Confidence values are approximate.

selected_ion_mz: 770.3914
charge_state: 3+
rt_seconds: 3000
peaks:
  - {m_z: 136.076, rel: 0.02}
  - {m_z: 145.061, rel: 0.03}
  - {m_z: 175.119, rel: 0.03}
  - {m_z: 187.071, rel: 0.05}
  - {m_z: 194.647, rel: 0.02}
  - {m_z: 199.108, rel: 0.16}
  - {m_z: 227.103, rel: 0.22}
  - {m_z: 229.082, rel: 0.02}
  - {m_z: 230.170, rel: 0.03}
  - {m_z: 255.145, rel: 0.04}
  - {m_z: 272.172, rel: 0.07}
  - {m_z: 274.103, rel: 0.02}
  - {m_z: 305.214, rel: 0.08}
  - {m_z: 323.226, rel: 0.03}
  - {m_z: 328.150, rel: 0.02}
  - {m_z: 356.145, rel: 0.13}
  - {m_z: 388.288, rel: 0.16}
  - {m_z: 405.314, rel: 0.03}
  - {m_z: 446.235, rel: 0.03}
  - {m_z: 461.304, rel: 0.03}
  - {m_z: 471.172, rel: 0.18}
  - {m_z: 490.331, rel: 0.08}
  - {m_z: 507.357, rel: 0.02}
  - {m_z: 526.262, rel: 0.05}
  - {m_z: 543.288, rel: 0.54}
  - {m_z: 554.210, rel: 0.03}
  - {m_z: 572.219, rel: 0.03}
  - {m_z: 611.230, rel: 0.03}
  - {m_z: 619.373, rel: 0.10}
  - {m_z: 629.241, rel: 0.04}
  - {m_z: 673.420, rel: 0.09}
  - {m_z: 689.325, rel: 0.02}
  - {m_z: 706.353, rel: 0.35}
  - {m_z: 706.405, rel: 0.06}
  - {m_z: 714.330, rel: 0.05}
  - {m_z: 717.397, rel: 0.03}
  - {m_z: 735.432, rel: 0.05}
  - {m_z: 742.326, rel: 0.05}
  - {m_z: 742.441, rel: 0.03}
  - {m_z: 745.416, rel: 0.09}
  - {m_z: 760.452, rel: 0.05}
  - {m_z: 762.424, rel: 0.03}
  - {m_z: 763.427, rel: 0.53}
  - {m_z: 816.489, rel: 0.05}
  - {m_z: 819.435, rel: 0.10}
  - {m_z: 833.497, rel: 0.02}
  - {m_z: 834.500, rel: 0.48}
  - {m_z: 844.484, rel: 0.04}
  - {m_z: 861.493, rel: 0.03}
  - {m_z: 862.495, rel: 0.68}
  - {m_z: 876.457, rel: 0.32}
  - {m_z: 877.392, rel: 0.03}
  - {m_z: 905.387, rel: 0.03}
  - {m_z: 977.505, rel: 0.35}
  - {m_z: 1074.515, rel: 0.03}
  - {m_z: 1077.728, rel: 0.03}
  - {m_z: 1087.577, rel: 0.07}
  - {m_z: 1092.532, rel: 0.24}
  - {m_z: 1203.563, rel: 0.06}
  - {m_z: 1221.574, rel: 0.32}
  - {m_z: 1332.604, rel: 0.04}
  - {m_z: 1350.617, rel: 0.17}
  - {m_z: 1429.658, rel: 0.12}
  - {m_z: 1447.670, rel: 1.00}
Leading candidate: K(tmtpro)GESGVPEEDTGLYPSSPR 85% or (tmtpro)-KGESGVPEEDTGLYPSSPR 15%
Positional isomers that this scan does not fully resolve.
Modified residues: a TMTpro tag on K1
Formula: C93[13C]7H158N24[15N]2O36
Precursor error: +0.7 ppm
Cleavages seen: 16 of 18
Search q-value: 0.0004
Species: Rattus norvegicus
Measured neutral mass: 2308.152 Da
Assignments, taking the likeliest candidate:
y(1)	175.119
y(2)	272.172
y(4)	446.235
y(5)	543.288
y(6)	706.353
y(7)	819.435
y(8)	876.457
y(9)	977.505
y(10)	1092.532
y(11)	1221.574
y(12)	1350.617
y(13)	1447.670
b(2)	490.331
b(3)	619.373
b(4)	706.405
b(5)	763.427
b(6)	862.495
y(2)-NH3	255.145
y(5)-NH3	526.262
y(6)-NH3	689.325
y(10)-H2O	1074.515
y(11)-H2O	1203.563
y(12)-H2O	1332.604
y(13)-H2O	1429.658
b(5)-H2O	745.416
b(6)-H2O	844.484
a(1)	405.314
a(5)	735.432
a(6)	834.500
internal SG	145.061
internal GE	187.071
internal PE-CO	199.108
internal PE	227.103
internal GES	274.103
internal PEE	356.145
internal PEED	471.172
internal PEEDT	572.219
internal PEEDTG	629.241
imm. Y	136.076
whole tag	305.214

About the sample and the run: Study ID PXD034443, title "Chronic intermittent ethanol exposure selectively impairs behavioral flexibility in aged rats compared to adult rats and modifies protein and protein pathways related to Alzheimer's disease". This one is from Rattus norvegicus. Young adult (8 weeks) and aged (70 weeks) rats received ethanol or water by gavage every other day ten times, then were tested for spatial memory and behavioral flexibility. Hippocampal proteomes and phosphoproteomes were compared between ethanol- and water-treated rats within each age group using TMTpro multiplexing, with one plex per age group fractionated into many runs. Experimental condition: material: hippocampus; time: young adult (8 weeks old at start); tmt mix: ethanol gavage and water gavage rats; fraction: 7. The proteins had been digested by trypsin. The peptides were measured on Q Exactive HF.